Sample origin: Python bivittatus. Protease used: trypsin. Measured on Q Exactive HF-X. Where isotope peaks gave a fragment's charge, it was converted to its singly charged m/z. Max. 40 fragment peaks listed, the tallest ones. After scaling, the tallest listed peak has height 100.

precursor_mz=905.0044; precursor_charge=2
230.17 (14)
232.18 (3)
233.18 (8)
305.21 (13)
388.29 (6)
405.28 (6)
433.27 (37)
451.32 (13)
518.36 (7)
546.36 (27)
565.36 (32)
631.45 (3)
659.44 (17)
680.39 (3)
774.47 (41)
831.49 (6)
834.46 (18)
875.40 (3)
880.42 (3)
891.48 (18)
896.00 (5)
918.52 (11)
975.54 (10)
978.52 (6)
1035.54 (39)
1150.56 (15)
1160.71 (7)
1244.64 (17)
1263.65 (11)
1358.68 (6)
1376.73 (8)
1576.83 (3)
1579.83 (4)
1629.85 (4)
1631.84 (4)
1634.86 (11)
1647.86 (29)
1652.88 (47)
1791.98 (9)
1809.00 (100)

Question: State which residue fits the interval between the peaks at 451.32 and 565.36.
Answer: The gap equals 114.04 and corresponds to asparagine (N), which has a residue mass of 114.04.

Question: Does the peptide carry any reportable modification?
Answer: Yes, this peptide has a TMTpro tag on the N-terminus, deamidation on N4 and a TMTpro tag on K12.

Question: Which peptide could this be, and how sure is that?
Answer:
1. [+304.2071]-QIIN[+0.9840]GSGPGDNK[+304.2071], 99%

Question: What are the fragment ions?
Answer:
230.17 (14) ?
232.18 (3) ?
233.18 (8) ?
305.21 (13) intact tag
388.29 (6) ?
405.28 (6) a1
433.27 (37) b1
451.32 (13) y1
518.36 (7) a2
546.36 (27) b2
565.36 (32) y2
631.45 (3) a3
659.44 (17) b3
680.39 (3) y3
774.47 (41) b4
831.49 (6) b5
834.46 (18) y5
875.40 (3) ?
880.42 (3) ?
891.48 (18) y6
896.00 (5) precursor-18(2+)
918.52 (11) b6
975.54 (10) b7
978.52 (6) y7
1035.54 (39) y8
1150.56 (15) y9
1160.71 (7) ?
1244.64 (17) b10
1263.65 (11) y10
1358.68 (6) b11
1376.73 (8) y11
1576.83 (3) ?
1579.83 (4) ?
1629.85 (4) ?
1631.84 (4) ?
1634.86 (11) ?
1647.86 (29) ?
1652.88 (47) ?
1791.98 (9) ?
1809.00 (100) precursor

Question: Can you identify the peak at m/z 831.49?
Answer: At m/z 831.49 the ion is b5, which denotes the first 5 residues (QIING), charge 1+.